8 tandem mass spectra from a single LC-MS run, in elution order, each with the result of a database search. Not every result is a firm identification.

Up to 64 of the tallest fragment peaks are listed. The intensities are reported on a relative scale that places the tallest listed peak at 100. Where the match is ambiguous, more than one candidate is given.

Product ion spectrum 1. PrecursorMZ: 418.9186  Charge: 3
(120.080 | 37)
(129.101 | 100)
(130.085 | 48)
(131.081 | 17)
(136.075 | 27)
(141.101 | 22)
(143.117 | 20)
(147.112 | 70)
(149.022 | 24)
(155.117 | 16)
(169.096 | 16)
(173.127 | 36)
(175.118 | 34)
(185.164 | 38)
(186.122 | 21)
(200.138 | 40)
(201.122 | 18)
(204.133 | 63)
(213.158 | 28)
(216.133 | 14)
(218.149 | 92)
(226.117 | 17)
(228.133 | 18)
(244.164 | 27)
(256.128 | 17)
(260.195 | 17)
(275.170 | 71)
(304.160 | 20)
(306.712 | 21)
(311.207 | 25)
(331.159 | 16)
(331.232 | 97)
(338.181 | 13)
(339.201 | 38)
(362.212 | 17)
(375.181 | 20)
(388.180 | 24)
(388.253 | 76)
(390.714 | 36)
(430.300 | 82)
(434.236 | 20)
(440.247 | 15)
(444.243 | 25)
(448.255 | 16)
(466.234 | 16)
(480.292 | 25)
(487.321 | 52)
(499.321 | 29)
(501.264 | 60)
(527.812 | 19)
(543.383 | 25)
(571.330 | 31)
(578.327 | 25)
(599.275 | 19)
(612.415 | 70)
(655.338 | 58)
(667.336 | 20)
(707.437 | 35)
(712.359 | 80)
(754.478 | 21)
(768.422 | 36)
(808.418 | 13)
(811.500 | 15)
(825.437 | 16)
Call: LSKD[Carbamidomethyl]PNIVIAK
Est. probability: 0.45
Next best: LSK[Carbamidomethyl]DPNIVIAK (0.25); anything else (0.30)
Positional isomers that this scan does not fully resolve.
Precursor neutral mass: 1253.734 Da
Interpreted peaks (top candidate): 129.101 (y1-H2O) | 130.085 (y1-NH3) | 147.112 (y1) | 173.127 (a2) | 200.138 (y2-H2O) | 201.122 (b2) | 218.149 (y2) | 311.207 (b3-H2O) | 331.232 (y3) | 388.180 (SKD[Carbamidomethyl] internal) | 430.300 (y4) | 501.264 (b4) | 527.812 (y9²⁺) | 543.383 (y5) | 571.330 (y10²⁺) | 712.359 (b6) | 754.478 (y7) | 808.418 (b7-NH3) | 825.437 (b7)

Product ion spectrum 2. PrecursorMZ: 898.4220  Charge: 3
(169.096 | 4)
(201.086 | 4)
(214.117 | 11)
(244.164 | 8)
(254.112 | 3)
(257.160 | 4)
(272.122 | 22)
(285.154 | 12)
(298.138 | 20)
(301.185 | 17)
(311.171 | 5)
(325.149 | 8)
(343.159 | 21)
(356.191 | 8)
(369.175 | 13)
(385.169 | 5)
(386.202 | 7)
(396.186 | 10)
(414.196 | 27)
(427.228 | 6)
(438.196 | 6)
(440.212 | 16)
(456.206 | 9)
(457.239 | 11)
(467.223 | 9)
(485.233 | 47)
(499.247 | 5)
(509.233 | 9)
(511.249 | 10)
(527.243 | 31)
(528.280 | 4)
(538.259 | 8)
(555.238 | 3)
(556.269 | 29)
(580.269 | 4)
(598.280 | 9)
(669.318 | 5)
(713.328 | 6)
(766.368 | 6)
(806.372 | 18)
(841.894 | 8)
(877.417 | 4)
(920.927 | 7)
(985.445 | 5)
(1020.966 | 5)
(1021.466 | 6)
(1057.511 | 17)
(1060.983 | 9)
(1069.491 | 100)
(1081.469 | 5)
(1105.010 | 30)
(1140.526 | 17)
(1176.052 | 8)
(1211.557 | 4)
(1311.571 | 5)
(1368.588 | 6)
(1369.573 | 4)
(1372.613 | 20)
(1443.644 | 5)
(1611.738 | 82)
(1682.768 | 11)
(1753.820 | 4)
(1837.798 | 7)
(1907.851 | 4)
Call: AAEAAAAPAESAAPAAGEEPSKEEGE[Carbamidomethyl]PK
Est. probability: 0.25
Next best: AAEAAAAPAESAAPAAGEEPSKEE[Carbamidomethyl]GEPK (0.25); AAEAAAAPAESAAPAAGEEPSKEEGEPK[Carbamidomethyl] (0.10); AAEAAAAPAESAAPAAGEEPSK[Carbamidomethyl]EEGEPK (0.05); anything else (0.35)
Positional isomers that this scan does not fully resolve.
Precursor neutral mass: 2692.244 Da
Interpreted peaks (top candidate): 169.096 (AP internal) | 201.086 (AE internal) | 214.117 (AAA internal) | 244.164 (y2) | 254.112 (b3-H2O) | 272.122 (b3) | 285.154 (AAAA internal) | 298.138 (PAE internal) | 311.171 (AAAP internal) | 325.149 (b4-H2O) | 343.159 (b4) | 369.175 (APAE internal) | 385.169 (PAES internal) | 386.202 (a5) | 396.186 (b5-H2O) | 414.196 (b5) | 456.206 (PAESA internal) | 457.239 (a6) | 467.223 (b6-H2O) | 485.233 (b6) | 527.243 (PAESAA internal) | 538.259 (b7-H2O) | 555.238 (PAAGEE internal) | 556.269 (b7) | 598.280 (y5-H2O) | 713.328 (y13-H2O²⁺) | 806.372 (y15²⁺) | 841.894 (y16²⁺) | 877.417 (y17²⁺) | 920.927 (y18²⁺) | 985.445 (y19²⁺) | 1020.966 (y20²⁺) | 1021.466 (y20²⁺+i) | 1057.511 (y9) | 1060.983 (y21-NH3²⁺) | 1069.491 (y21²⁺) | 1105.010 (y22²⁺) | 1140.526 (y23²⁺) | 1176.052 (y24²⁺) | 1211.557 (y25²⁺) | 1372.613 (y12) | 1443.644 (y13) | 1611.738 (y15) | 1682.768 (y16) | 1753.820 (y17)

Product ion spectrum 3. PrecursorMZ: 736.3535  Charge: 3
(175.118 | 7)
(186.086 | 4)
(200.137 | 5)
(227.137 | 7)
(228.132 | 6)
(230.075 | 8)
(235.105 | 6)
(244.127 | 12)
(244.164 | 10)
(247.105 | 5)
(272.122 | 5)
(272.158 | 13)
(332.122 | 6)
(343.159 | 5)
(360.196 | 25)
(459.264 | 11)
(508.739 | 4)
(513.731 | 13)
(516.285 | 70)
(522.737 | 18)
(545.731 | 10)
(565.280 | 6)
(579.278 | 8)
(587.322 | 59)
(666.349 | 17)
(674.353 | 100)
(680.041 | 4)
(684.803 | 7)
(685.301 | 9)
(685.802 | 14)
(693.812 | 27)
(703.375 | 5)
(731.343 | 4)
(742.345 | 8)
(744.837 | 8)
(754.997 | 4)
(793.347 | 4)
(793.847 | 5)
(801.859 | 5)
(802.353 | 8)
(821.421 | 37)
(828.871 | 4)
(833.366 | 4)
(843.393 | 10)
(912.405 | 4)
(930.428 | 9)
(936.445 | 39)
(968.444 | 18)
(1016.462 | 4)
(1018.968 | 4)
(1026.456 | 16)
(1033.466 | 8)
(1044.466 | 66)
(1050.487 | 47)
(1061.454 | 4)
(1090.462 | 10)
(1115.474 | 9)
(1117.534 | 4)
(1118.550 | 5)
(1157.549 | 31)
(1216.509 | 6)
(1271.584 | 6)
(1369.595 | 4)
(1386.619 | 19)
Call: [Carbamidomethyl]-LTGFHETSNINDFSAGVANR
Est. probability: 0.45
Next best: anything else (0.55)
Precursor neutral mass: 2206.039 Da
Interpreted peaks: 175.118 (y1) | 186.086 (AN internal) | 200.137 (NI-CO internal) | 228.132 (NI internal) | 230.075 (ND internal) | 235.105 (FS internal) | 244.164 (a2) | 272.158 (b2) | 343.159 (IND internal) | 360.196 (y3) | 459.264 (y4) | 513.731 (b9-H2O²⁺) | 516.285 (y5) | 522.737 (b9²⁺) | 579.278 (b10²⁺) | 587.322 (y6) | 674.353 (y7) | 684.803 (b12-H2O²⁺) | 685.301 (b12-NH3²⁺) | 685.802 (b12-NH3²⁺+i) | 693.812 (b12²⁺) | 742.345 (b6) | 801.859 (b14-H2O²⁺) | 802.353 (b14-NH3²⁺) | 821.421 (y8) | 843.393 (b7) | 930.428 (b8) | 936.445 (y9) | 968.444 (y18²⁺) | 1018.968 (y19²⁺) | 1026.456 (b9-H2O) | 1033.466 (y10-NH3) | 1044.466 (b9) | 1050.487 (y10) | 1157.549 (b10) | 1271.584 (b11) | 1369.595 (b12-NH3) | 1386.619 (b12)

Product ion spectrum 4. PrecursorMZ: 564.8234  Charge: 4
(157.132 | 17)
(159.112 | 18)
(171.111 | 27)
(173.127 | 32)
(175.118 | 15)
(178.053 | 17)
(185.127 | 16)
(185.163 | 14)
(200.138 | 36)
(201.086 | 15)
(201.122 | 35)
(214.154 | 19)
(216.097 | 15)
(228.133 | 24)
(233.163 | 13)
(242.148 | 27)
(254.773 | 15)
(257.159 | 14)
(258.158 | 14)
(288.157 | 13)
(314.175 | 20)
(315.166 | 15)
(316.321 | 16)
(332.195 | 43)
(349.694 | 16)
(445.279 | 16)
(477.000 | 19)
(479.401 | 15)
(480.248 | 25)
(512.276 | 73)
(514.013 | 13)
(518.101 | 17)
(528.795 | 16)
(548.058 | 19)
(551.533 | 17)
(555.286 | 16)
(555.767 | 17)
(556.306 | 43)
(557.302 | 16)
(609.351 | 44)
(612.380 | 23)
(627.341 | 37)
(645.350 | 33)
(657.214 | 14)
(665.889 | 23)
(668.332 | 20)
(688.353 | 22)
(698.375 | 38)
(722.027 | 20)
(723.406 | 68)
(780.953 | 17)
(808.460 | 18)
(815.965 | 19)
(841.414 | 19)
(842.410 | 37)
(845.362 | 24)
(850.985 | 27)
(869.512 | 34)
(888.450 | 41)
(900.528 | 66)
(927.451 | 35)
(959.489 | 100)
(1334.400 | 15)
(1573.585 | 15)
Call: [Carbamidomethyl]-IASQVAALDLGYKPGVEAIRK
Est. probability: 0.65
Next best: anything else (0.35)
Precursor neutral mass: 2255.264 Da
Interpreted peaks: 171.111 (b1) | 200.138 (y3-NH3²⁺) | 214.154 (a2) | 242.148 (b2) | 258.158 (y7³⁺) | 315.166 (SQV internal) | 556.306 (b5) | 609.351 (y11²⁺) | 627.341 (b6) | 665.889 (y12²⁺) | 698.375 (b7) | 723.406 (y13²⁺) | 850.985 (y16²⁺) | 869.512 (y8) | 900.528 (y17²⁺)

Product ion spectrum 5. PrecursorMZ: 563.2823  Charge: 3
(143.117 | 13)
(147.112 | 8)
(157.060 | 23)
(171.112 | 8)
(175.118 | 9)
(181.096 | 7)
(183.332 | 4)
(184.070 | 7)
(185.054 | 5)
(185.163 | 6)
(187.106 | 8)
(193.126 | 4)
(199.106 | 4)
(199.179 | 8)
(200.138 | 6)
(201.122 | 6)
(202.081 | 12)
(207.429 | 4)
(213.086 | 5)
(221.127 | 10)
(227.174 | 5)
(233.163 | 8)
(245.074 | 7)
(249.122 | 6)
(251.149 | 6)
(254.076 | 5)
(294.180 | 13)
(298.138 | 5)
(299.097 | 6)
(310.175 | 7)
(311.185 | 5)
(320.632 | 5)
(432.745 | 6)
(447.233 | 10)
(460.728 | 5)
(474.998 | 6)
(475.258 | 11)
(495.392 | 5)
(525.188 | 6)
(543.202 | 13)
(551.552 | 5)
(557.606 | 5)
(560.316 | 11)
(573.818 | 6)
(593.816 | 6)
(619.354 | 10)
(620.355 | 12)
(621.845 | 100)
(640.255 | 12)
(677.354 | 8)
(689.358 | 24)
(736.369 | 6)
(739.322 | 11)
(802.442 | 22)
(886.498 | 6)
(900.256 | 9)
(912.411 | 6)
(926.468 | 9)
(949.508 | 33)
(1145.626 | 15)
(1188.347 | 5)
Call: [Carbamidomethyl]-GSDEPPVFLEIHYK
Est. probability: 0.75
Next best: anything else (0.25)
Precursor neutral mass: 1686.825 Da
Interpreted peaks: 147.112 (y1) | 184.070 (b2-H2O) | 202.081 (b2) | 245.074 (DE internal) | 251.149 (IH internal) | 294.180 (PPV internal) | 299.097 (b3-H2O) | 310.175 (y2) | 447.233 (y3) | 475.258 (y7²⁺) | 525.188 (b5-H2O) | 543.202 (b5) | 557.606 (parent-NH3³⁺) | 560.316 (y4) | 621.845 (y10²⁺) | 640.255 (b6) | 677.354 (y11-H2O²⁺) | 689.358 (y5) | 739.322 (b7) | 802.442 (y6) | 949.508 (y7) | 1145.626 (y9)

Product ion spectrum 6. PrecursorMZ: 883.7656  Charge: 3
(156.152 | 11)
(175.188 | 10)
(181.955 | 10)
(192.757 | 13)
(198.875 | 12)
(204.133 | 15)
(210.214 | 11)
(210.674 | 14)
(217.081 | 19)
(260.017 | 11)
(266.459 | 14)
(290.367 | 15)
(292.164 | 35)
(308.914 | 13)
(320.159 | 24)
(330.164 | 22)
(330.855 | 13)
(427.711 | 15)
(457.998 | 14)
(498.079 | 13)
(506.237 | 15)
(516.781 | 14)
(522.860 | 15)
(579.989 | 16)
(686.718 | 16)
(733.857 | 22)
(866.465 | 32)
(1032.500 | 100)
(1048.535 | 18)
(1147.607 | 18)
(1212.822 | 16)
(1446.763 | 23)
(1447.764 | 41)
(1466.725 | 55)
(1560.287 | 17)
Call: SEIANAPDGAGSLPC[Carbamidomethyl]TELPH[Carbamidomethyl]DLSLK
Est. probability: 0.25
Next best: SEIANAPDGAGSLPC[Carbamidomethyl]TELPHDLSLK[Carbamidomethyl] (0.05); SEIANAPDGAGSLPC[Carbamidomethyl]TELPHD[Carbamidomethyl]LSLK (0.05); anything else (0.65)
Positional isomers that this scan does not fully resolve.
Precursor neutral mass: 2648.275 Da
Interpreted peaks (top candidate): 217.081 (b2) | 330.164 (b3) | 733.857 (y12²⁺) | 866.465 (y7) | 1032.500 (y19²⁺) | 1466.725 (y12)

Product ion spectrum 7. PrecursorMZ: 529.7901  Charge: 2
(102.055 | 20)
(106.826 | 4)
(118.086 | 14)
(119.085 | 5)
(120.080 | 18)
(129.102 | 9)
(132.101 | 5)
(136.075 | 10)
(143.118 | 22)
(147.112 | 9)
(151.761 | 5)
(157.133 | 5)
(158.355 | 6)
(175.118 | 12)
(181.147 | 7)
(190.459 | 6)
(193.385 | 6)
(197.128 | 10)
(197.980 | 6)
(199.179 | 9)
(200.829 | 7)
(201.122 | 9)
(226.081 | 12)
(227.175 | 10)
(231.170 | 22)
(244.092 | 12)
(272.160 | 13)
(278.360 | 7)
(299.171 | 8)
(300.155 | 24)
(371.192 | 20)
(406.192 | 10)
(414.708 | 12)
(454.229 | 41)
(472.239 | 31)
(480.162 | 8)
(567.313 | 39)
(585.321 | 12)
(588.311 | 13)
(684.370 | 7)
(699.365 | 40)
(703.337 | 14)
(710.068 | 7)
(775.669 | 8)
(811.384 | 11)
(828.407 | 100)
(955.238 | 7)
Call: [Carbamidomethyl]-LEATINELV
Est. probability: 0.75
Next best: anything else (0.25)
Precursor neutral mass: 1057.566 Da
Interpreted peaks: 102.055 (imm E) | 118.086 (y1) | 143.118 (a1) | 226.081 (NE-H2O internal) | 231.170 (y2) | 244.092 (NE internal) | 272.160 (a2) | 300.155 (b2) | 371.192 (b3) | 454.229 (b4-H2O) | 472.239 (b4) | 567.313 (b5-H2O) | 585.321 (b5) | 699.365 (b6) | 811.384 (b7-NH3) | 828.407 (b7)

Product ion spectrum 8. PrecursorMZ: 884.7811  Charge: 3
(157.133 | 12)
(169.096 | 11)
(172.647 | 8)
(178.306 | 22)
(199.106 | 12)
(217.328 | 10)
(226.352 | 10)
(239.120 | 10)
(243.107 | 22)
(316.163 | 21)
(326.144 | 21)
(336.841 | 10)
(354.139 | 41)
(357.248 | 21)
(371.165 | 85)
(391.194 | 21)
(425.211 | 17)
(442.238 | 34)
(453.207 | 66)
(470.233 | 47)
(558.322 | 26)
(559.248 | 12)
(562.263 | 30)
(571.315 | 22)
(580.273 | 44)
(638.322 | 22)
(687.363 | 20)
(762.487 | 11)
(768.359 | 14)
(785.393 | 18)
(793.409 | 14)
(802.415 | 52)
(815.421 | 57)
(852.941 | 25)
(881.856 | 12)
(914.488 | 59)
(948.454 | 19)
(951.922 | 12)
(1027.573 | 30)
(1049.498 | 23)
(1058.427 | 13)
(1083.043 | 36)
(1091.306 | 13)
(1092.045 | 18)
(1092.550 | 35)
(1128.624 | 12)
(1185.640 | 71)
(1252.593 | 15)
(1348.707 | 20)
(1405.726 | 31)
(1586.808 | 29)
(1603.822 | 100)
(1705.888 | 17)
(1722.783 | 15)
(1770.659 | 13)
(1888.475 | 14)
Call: [Carbamidomethyl]-AGGAGVPAFYTPTGYGTLVQEGGSPIK
Est. probability: 0.35
Next best: anything else (0.65)
Precursor neutral mass: 2651.321 Da
Interpreted peaks: 169.096 (PA internal) | 199.106 (TP internal) | 243.107 (b3) | 316.163 (PAF internal) | 357.248 (y3) | 371.165 (b5) | 442.238 (a6) | 470.233 (b6) | 558.322 (y6) | 580.273 (PAFYT internal) | 638.322 (b8) | 687.363 (y7) | 785.393 (b9) | 793.409 (y16-H2O²⁺) | 802.415 (y16²⁺) | 815.421 (y8) | 852.941 (y17²⁺) | 914.488 (y9) | 948.454 (b10) | 1027.573 (y10) | 1049.498 (b11) | 1083.043 (y21-H2O²⁺) | 1092.045 (y21²⁺) | 1092.550 (y21²⁺+i) | 1128.624 (y11) | 1185.640 (y12) | 1348.707 (y13) | 1405.726 (y14) | 1586.808 (y16-NH3) | 1603.822 (y16)

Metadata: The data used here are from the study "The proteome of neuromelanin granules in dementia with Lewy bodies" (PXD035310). Source organism: Homo sapiens. The proteins were cleaved with trypsin. Which instrument and fragmentation? Orbitrap Fusion Lumos and HCD.